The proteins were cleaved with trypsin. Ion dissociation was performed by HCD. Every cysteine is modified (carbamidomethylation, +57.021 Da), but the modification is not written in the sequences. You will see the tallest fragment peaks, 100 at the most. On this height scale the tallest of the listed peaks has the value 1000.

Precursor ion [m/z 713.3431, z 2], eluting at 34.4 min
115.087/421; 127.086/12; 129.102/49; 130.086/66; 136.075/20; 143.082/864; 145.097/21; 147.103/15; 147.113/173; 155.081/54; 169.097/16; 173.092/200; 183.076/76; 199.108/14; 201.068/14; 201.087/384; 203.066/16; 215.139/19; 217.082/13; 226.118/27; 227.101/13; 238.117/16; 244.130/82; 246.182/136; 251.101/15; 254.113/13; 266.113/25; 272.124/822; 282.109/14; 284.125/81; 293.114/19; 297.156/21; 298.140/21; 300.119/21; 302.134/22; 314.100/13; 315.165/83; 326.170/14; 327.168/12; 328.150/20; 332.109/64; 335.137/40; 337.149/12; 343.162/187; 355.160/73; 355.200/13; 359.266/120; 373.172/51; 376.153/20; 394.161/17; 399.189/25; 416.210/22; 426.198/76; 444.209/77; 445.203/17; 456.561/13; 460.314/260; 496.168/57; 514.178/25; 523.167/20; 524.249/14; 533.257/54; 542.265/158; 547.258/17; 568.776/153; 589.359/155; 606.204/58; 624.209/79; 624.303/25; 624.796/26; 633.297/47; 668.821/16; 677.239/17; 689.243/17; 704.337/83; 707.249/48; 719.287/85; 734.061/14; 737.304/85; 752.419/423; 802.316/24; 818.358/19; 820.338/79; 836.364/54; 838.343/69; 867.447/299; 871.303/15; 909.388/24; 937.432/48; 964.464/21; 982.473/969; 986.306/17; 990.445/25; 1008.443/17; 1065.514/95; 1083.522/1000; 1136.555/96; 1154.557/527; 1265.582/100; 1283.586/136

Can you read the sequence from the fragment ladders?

The precursor ion (m/z 713.3431, charge 2+) has a neutral mass of 1424.672 Da.

The y series is read from the C-terminus and starts from water plus a proton (19.018):
y1 147.113: +128.095 = K
y2 246.182: +99.069 = V
y3 359.266: +113.084 = L/I
y4 460.314: +101.048 = T
y5 589.359: +129.045 = E
y6 752.419: +163.060 = Y
y7 867.447: +115.028 = D
y8 982.473: +115.026 = a gap consistent with D
y9 1083.522: +101.049 = T
y10 1154.557: +71.035 = A
What remains between the final y ion and the whole peptide (MH+)? 271.12 = a gap, perhaps D + R

Starting from a proton (1.007), the b series reads from the N-terminus:
b2 143.082: +142.075 = a gap consistent with A + A
b3 272.124: +129.042 = E
b4 343.162: +71.038 = A
b5 444.209: +101.047 = T

Combined: <142.075>EAT<115.026>DYETLVK. These steps give only the mass of each gap. L stands for leucine or isoleucine, which have the same mass.

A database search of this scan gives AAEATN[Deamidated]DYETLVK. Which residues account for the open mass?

The gap of 142.075 is AA, calculated 142.074.
The gap of 115.026 is N[Deamidated], calculated 115.027.
Its calculated mass is 1424.667 Da, and the precursor gives 1424.672.

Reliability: firm
Interpreted peaks:
m/z 115.087: a_2
m/z 129.102: y_1-H2O
m/z 130.086: y_1-NH3
m/z 136.075: immonium Y
m/z 143.082: b_2
m/z 145.097: internal AT-CO
m/z 147.113: y_1
m/z 155.081: internal AT-H2O
m/z 173.092: internal AT
m/z 183.076: internal AE-H2O
m/z 201.087: internal AE
m/z 215.139: internal TL
m/z 217.082: internal TN[Deamidated]
m/z 244.130: a_3
m/z 246.182: y_2
m/z 254.113: b_3-H2O
m/z 272.124: b_3
m/z 284.125: internal EAT-H2O
m/z 293.114: internal YE
m/z 302.134: internal EAT
m/z 314.100: internal TN[Deamidated]D-H2O
m/z 315.165: a_4
m/z 332.109: internal TN[Deamidated]D
m/z 343.162: b_4
m/z 359.266: y_3
m/z 373.172: internal AEAT
m/z 376.153: internal YET-H2O
m/z 394.161: internal YET
m/z 426.198: b_5-H2O
m/z 444.209: b_5
m/z 460.314: y_4
m/z 523.167: internal N[Deamidated]DYE
m/z 533.257: y_9-H2O++
m/z 542.265: y_9++
m/z 568.776: y_10-H2O++
m/z 589.359: y_5
m/z 633.297: y_11-H2O++
m/z 668.821: y_12-H2O++
m/z 704.337: precursor-H2O++
m/z 752.419: y_6
m/z 867.447: y_7
m/z 964.464: y_8-H2O
m/z 982.473: y_8
m/z 1065.514: y_9-H2O
m/z 1083.522: y_9
m/z 1136.555: y_10-H2O
m/z 1154.557: y_10
m/z 1265.582: y_11-H2O